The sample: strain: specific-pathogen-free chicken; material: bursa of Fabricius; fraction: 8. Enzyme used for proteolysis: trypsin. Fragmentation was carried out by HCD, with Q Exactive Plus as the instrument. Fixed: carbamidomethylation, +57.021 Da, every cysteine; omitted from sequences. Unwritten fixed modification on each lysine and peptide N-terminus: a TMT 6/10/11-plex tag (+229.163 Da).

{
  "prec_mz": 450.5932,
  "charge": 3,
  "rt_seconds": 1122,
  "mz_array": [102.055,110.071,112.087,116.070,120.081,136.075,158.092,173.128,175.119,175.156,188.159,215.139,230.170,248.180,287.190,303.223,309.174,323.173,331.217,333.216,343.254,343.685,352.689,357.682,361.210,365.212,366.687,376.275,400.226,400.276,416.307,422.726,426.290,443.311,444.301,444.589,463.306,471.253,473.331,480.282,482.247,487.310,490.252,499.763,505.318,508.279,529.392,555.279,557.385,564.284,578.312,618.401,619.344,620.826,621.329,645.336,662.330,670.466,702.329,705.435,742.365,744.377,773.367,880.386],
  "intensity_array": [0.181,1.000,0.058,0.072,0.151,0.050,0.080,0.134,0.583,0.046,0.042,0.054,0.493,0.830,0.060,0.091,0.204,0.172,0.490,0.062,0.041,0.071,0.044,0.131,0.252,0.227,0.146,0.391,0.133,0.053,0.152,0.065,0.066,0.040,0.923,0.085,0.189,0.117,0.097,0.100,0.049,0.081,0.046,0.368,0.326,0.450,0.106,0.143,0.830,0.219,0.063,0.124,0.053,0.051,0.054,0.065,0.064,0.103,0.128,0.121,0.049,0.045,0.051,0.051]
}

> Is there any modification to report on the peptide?
No, none to report.

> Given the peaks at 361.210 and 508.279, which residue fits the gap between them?
Subtraction gives 147.069, which matches the residue mass of phenylalanine (F) (147.068).

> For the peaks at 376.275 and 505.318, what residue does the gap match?
The gap comes to 129.043. The residue that fits is glutamate (E), residue mass 129.043.

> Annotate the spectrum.
ion	m/z
y1	376.275
y2	505.318
y3	618.401
y4	705.435
b1	361.210
b2	508.279
b3	645.336
b3²⁺	323.173
b4²⁺	366.687
y2-H2O	487.310
b4-H2O²⁺	357.682
a1	333.216
a2	480.282
p-H2O³⁺	444.589
imm(E)	102.055
imm(H)	110.071
imm(F)	120.081
cleaved tag	230.170

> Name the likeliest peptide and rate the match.
MFHSLEK (99%)

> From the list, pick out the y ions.
y1, y2, y3 and y4.

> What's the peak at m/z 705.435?
The peak at m/z 705.435 belongs to y4, i.e. the last 4 residues (SLEK), charge 1+.